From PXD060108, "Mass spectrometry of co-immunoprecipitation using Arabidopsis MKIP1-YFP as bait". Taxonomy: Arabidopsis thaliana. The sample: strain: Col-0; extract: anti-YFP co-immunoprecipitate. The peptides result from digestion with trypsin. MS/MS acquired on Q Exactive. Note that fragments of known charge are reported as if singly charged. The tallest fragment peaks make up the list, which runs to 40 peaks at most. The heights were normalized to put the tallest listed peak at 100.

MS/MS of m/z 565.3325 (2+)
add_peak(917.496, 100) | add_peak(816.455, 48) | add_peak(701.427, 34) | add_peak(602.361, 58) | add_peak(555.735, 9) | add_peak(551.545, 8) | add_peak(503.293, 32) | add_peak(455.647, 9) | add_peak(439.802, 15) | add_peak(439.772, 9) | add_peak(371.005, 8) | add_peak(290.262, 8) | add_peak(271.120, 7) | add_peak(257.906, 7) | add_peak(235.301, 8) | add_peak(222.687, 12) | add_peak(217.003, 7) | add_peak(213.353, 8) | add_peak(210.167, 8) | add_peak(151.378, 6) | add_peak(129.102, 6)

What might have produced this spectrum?
LVTDVVGGTIR 0.99

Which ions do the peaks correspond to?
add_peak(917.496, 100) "y9" | add_peak(816.455, 48) "y8" | add_peak(701.427, 34) "y7" | add_peak(602.361, 58) "y6" | add_peak(555.735, 9) "unknown" | add_peak(551.545, 8) "unknown" | add_peak(503.293, 32) "y5" | add_peak(455.647, 9) "unknown" | add_peak(439.802, 15) "unknown" | add_peak(439.772, 9) "unknown" | add_peak(371.005, 8) "unknown" | add_peak(290.262, 8) "unknown" | add_peak(271.120, 7) "unknown" | add_peak(257.906, 7) "unknown" | add_peak(235.301, 8) "unknown" | add_peak(222.687, 12) "unknown" | add_peak(217.003, 7) "unknown" | add_peak(213.353, 8) "unknown" | add_peak(210.167, 8) "unknown" | add_peak(151.378, 6) "unknown" | add_peak(129.102, 6) "unknown"

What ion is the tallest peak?
m/z 917.496 is due to y9, that is, the last 9 residues (TDVVGGTIR), charge 1+.

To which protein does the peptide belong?
SAM-dependent MTase RsmB/NOP-type domain-containing protein (Q9LK54), residues 119 to 129 (not unique: other genes encoding it, 2).

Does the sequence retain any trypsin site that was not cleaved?
There are none.

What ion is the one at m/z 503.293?
The peak at m/z 503.293 is assigned to y5, which represents the last 5 residues (GGTIR), charge 1+.